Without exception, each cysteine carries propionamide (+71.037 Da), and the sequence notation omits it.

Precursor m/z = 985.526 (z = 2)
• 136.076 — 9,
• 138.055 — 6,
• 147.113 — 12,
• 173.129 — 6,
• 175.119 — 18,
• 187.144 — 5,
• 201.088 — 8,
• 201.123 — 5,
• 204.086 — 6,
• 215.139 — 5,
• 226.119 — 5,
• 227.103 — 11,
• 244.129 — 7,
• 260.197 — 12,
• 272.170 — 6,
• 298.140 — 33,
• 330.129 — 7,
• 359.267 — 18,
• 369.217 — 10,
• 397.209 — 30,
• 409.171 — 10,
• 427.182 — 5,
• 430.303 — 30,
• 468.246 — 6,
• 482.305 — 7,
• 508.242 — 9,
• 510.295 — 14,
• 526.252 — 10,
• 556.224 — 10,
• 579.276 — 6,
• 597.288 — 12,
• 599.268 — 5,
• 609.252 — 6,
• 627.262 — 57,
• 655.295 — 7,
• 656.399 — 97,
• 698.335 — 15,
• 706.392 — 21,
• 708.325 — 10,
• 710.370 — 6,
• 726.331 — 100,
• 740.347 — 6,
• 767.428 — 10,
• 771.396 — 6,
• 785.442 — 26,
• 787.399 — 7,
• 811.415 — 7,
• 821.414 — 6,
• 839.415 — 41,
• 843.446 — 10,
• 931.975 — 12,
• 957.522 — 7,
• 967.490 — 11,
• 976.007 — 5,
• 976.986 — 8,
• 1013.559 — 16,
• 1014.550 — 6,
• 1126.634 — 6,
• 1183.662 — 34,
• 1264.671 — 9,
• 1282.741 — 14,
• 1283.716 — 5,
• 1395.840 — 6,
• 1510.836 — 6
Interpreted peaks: 175.12 y1 +R, 706.39 y6, 843.45 y7 +H, 1013.56 y9 +GL, 1126.63 y10 +L, 1183.66 y11 +G, 1282.74 y12 +V, 1510.84 y14 +DL, 787.40 b7, 957.52 b9 +GL, 1264.67 b12 +GLH
Sequences that fit:
1. AKEMDLVGLGLHPLFSSR, 90%
Modified residues: none
Chemical formula: C88H144N24O25S
Matched intensity: 16%
Backbone bonds with an ion: 8 of 17
Protein's organism: Homo sapiens
Neutral mass: 1969.037 Da

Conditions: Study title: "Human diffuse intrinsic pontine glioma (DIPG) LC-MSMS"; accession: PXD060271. The specimen is from Homo sapiens. The protein sample was treated with trypsin for digestion. Instrument: Q Exactive HF, HCD.